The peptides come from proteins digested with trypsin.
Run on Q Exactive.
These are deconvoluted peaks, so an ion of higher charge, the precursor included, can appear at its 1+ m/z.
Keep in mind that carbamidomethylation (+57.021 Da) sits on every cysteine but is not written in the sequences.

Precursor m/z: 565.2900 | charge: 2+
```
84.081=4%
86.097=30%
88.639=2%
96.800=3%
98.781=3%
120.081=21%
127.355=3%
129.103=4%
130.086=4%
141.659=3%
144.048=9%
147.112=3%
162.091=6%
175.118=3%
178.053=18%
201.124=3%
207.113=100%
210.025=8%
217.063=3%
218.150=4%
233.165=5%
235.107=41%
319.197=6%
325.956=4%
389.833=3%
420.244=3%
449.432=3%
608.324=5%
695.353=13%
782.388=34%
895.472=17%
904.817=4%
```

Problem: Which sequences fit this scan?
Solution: SFLSSTSTTAK
P(correct): 0.99

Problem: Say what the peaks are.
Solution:
ion	m/z
K-NH3 immonium	84.08
L/I immonium	86.10
F immonium	120.08
y1-H2O	129.10
y1-NH3	130.09
y1	147.11
y2-NH3	201.12
a2	207.11
y2	218.15
b2	235.11
y3	319.20
y4	420.24
y6	608.32
y7	695.35
y8	782.39
y9	895.47

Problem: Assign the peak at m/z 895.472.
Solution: The ion y9 gives the peak at m/z 895.472; it corresponds to the last 9 residues (LSSTSTTAK), charge 1+.

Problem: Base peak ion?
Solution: At m/z 207.113: a2, corresponding to the first 2 residues (SF), charge 1+, minus CO.

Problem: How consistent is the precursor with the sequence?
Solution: Against the calculated m/z of 565.2904, the error is -0.7 ppm.

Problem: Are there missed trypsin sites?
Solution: No missed cleavages.